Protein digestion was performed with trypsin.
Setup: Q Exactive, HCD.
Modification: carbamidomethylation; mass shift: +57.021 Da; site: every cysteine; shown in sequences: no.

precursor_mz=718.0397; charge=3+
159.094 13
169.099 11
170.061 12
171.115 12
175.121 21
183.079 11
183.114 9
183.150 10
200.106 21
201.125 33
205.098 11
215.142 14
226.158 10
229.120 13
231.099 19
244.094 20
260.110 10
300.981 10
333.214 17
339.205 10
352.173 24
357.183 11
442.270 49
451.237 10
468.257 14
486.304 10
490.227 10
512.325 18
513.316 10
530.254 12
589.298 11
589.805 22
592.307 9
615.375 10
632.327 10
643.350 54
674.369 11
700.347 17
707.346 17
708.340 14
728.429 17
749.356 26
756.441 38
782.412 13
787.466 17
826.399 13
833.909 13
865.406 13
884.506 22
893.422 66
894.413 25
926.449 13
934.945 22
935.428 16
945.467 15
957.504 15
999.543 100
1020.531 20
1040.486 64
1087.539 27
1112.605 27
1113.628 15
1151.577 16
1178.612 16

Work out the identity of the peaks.
ion	m/z
y_3	333.214
b_4	512.325
y_5	592.307
b_5	643.350
y_6	707.346
b_6	756.441
b_7	884.506
b_8	999.543
y_9	1040.486
b_9	1112.605

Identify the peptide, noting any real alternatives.
RLEIMLQDIFGEDCVSVK [almost certain, 99%]

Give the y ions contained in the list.
y3, y5, y6 and y9.